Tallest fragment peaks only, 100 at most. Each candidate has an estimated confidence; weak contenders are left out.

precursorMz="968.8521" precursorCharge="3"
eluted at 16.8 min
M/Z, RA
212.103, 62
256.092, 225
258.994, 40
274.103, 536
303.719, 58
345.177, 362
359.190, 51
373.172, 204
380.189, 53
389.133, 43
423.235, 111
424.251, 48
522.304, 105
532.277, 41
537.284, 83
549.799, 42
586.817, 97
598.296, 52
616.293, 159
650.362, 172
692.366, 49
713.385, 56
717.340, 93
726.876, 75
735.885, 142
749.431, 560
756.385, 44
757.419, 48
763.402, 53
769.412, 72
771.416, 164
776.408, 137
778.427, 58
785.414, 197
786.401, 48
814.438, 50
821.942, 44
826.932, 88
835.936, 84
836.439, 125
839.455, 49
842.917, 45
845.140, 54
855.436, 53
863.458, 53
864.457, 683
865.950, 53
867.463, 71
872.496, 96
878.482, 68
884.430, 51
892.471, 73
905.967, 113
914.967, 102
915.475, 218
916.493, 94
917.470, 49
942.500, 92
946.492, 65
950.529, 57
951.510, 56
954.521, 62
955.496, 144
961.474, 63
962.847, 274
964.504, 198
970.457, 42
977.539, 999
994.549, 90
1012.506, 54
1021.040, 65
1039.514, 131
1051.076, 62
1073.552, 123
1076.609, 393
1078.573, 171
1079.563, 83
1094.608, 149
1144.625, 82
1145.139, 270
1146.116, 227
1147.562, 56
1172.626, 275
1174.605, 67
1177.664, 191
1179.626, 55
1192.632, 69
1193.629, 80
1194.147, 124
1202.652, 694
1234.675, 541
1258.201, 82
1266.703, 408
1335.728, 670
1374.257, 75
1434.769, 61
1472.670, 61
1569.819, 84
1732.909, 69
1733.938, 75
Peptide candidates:
#1 ASDVKDTSLRVPNSVTGTVIDVQVFTR, probability 99%
PTMs: none
Chemical formula: C125H210N36O43
Theoretical neutral mass: 2903.5352 Da
Precursor error: -0.3 ppm
Cleavages seen: 21 of 26
Observed mass: 2903.534 Da
Residues the ladder does not order: A1-D3, P12-N13, F25-R27
Ions assigned: y3 423.235; y4 522.304; y5 650.362; y6 749.431; y7 864.457; y8 977.539; y9 1076.609; y10 1177.664; y11 1234.675; y12 1335.728; y16 1732.909; y17 2+ 916.493; y18 2+ 994.549; y19 2+ 1051.076; y20 2+ 1094.608; y21 2+ 1145.139; y22 2+ 1202.652; y23 2+ 1266.703; b3 274.103; b4 373.172; b6 616.293; b7 717.340; b9 917.470; b10 1073.552; b10 2+ 537.284; b11 1172.626; b11 2+ 586.817; b13 2+ 692.366; b14 2+ 735.885; b15 1569.819; b15 2+ 785.414; b16 2+ 835.936; b18 2+ 914.967; b19 2+ 964.504; b20 2+ 1021.040; b21 2+ 1078.573; y22-H2O 2+ 1193.629; y22-NH3 2+ 1194.147; b3-H2O 256.092; b14-H2O 2+ 726.876; b15-H2O 2+ 776.408; b16-H2O 2+ 826.932; b17-H2O 2+ 855.436; b18-H2O 2+ 905.967; b19-H2O 2+ 955.496; a4 345.177; a11 1144.625; precursor-H2O 3+ 962.847; int PN 212.103; int VTGT 359.190; b16 2+ isotope 836.439; b18 2+ isotope 915.475

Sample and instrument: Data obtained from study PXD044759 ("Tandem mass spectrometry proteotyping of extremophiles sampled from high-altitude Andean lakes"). Sample conditions: organism: unclassified Chromatiaceae bacterium; strain: isolate SS13; material: cells. The protease here was trypsin. MS used: Q Exactive HF.